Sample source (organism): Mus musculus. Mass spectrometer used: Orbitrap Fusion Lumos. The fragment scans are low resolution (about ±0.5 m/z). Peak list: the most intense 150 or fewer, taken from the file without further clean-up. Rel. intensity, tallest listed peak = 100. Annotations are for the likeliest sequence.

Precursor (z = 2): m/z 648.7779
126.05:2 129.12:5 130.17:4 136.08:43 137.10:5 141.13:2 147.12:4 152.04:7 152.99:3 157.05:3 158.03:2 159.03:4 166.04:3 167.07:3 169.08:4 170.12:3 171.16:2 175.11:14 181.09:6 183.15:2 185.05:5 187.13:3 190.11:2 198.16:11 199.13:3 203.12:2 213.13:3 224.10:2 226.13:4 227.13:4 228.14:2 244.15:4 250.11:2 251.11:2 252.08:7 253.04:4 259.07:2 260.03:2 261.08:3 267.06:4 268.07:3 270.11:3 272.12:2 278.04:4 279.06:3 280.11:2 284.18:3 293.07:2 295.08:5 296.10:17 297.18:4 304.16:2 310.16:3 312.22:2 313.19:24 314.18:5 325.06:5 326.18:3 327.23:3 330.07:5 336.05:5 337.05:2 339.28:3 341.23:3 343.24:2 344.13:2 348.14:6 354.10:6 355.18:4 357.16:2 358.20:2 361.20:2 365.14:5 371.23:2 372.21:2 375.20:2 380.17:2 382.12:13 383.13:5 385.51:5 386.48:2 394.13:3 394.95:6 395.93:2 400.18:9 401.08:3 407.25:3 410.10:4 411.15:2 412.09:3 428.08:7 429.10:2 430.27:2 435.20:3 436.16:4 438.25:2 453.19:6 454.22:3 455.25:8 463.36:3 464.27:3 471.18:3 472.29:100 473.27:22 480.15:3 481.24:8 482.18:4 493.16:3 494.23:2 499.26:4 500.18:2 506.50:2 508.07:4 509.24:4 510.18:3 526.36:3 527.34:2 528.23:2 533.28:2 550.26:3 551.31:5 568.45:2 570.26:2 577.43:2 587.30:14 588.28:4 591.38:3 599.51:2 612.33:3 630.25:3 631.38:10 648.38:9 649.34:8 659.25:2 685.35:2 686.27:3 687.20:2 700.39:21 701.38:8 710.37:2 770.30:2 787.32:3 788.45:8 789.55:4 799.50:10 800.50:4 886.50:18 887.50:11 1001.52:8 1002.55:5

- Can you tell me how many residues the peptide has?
  Residue count: 11.

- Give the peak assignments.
  y4 at 472.29, b3-H3PO4 at 313.19, y4 M+1 at 473.27, y6 at 700.39, y8 at 886.50, b2 at 296.10, y5 at 587.30, y1 at 175.11, y8 M+1 at 887.50, b2-H3PO4 at 198.16, y7 at 799.50, b4-H3PO4 at 400.18, y6 M+1 at 701.38, y9 at 1001.52, y4-NH3 at 455.25, y9 M+1 at 1002.55, y5 M+1 at 588.28, b5-H3PO4 at 499.26, y7 M+1 at 800.50, b2-H2O at 278.04, b4-H2O at 480.15, b4-H3PO4 M+1 at 401.08, b6-H3PO4 at 612.33, b3-NH3 at 394.13, y2 at 304.16, y3 at 375.20

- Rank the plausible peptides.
  S[Phospho]QDSVLDPAER - secure, 99%

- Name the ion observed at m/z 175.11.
  Peak m/z 175.11 -> y1: the last residue (R), charge 1+.

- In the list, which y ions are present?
  y1, y2, y3, y4, y5, y6, y7, y8 and y9.

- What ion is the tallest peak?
  Ion: y4. m/z: 472.29. Corresponds to the last 4 residues (PAER), charge 1+.